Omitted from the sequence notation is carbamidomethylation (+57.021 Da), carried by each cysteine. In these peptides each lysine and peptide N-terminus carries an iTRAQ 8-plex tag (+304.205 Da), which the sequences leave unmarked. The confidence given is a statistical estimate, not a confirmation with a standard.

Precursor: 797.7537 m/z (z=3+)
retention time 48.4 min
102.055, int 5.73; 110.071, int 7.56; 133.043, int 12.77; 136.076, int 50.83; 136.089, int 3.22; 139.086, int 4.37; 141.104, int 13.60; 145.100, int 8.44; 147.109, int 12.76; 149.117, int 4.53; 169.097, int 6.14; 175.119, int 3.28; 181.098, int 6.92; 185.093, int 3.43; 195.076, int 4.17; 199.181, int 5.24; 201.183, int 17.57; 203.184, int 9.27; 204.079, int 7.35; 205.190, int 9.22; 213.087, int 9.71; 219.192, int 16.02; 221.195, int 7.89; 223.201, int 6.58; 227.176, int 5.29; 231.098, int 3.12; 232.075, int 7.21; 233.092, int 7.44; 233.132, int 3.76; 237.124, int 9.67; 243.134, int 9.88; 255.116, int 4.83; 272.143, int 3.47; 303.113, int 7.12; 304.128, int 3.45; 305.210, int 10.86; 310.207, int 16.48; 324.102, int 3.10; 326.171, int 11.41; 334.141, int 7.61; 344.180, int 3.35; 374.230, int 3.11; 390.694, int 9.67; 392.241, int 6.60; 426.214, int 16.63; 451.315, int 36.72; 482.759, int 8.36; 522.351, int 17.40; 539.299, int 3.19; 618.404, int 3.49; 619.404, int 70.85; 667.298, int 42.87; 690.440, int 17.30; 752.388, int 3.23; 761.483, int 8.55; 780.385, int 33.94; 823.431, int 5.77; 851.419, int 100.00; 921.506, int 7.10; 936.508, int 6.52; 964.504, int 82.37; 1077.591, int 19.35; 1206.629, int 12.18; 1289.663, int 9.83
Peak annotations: 102.055 -> immonium E | 133.043 -> immonium C(cam) | 136.076 -> immonium Y | 169.097 -> int(AP) | 199.181 -> int(LL-CO) | 204.079 -> int(CA-CO) | 213.087 -> int(ET-H2O) | 227.176 -> int(LL) | 231.098 -> int(ET) | 232.075 -> int(CA) | 243.134 -> int(LE) | 303.113 -> int(CAA) | 305.210 -> tag ion | 310.207 -> y3 2+ | 326.171 -> int(LET-H2O) | 344.180 -> int(LET) | 392.241 -> b1 | 451.315 -> y1 | 522.351 -> y2 | 619.404 -> y3 | 667.298 -> b3 | 690.440 -> y4 | 752.388 -> a4 | 761.483 -> y5 | 780.385 -> b4 | 851.419 -> b5 | 921.506 -> y6 | 936.508 -> a6 | 964.504 -> b6 | 1077.591 -> b7 | 1206.629 -> b8 | 1289.663 -> b9-H2O
Proposed peptides:
1. SCDLALLETYCAAPAK 99%
Elemental formula: C90[13C]14H171N25[15N]2O32S2; Monoisotopic mass: 2390.2435 Da; Precursor error: -1.8 ppm; Cleavages seen: 13 of 15; Observed mass: 2390.239 Da; Stretches of unproven order: C2-D3, T9-Y10

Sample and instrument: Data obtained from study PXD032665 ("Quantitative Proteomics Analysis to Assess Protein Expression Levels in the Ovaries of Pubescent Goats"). The sample comes from Capra hircus. Recorded for this sample: strain: Anhui white goat; material: ovary; itraq mix: prepubertal and pubertal ovaries. Peptides were generated by digestion with trypsin. The mass spectrometer was Q Exactive HF.